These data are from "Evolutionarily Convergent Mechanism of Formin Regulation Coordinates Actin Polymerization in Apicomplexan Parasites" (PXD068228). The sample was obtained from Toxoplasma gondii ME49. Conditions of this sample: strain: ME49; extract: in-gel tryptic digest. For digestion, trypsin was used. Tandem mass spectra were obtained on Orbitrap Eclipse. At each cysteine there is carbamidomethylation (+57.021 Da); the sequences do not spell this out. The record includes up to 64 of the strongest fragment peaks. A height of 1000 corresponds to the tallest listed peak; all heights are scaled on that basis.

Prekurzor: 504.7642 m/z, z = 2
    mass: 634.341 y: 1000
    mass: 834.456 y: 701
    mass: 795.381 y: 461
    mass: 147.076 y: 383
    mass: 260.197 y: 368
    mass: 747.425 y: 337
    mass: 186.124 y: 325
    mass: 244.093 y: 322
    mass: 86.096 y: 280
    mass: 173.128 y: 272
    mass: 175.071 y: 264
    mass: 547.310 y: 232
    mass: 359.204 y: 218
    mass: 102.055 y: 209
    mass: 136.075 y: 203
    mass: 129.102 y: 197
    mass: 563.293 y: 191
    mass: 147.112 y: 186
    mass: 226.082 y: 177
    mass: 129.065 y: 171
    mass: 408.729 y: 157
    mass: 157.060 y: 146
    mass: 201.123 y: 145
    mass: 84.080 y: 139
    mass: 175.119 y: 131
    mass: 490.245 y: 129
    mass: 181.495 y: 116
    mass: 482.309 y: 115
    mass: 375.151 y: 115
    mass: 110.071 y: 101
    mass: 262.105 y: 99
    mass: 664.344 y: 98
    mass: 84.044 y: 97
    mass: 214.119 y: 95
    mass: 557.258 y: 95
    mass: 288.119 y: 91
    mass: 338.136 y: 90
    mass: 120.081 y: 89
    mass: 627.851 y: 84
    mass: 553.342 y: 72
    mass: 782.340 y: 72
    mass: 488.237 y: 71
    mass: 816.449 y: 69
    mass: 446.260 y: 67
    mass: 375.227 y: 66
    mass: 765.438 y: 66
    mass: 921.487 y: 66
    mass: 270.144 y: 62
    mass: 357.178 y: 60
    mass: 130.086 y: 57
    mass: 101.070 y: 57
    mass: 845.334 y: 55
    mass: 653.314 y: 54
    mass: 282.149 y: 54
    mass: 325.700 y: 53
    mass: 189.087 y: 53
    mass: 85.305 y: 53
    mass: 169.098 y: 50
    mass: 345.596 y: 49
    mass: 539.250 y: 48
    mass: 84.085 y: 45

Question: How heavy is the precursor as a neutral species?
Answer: Mass (neutral) 1007.514 Da, computed as (m/z − 1.00728) × 2.

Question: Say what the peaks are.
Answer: [(147.112, "y1 +K"), (260.197, "y2 +L"), (375.227, "y3 +D"), (446.260, "y4 +A"), (547.310, "y5 +T"), (634.341, "y6 +S"), (747.425, "y7 +L"), (834.456, "y8 +S"), (921.487, "y9 +S"), (175.071, "b2 +SS"), (262.105, "b3 +S"), (129.102, "y1-H2O"), (130.086, "y1-NH3"), (816.449, "y8-H2O"), (408.729, "y8-H2O++"), (157.060, "b2-H2O"), (244.093, "b3-H2O"), (357.178, "b4-H2O"), (147.076, "a2"), (173.128, "int SL-CO"), (189.087, "int ST"), (201.123, "int SL"), (288.119, "int TAD"), (375.151, "int STAD"), (84.080, "imm(K-NH3)"), (86.096, "imm(L/I)")]

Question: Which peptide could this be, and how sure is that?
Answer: {"SSSLSTADLK": "99%"}

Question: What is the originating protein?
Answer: Transmembrane protein (TGME49_205360, S8GDT3), residues 2073 to 2082.

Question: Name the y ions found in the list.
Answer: y1, y2, y3, y4, y5, y6, y7, y8 and y9.

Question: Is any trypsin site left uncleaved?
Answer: Missed sites: 0.

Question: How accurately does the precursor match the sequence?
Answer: With a calculated m/z of 504.7640, the error comes to +0.3 ppm.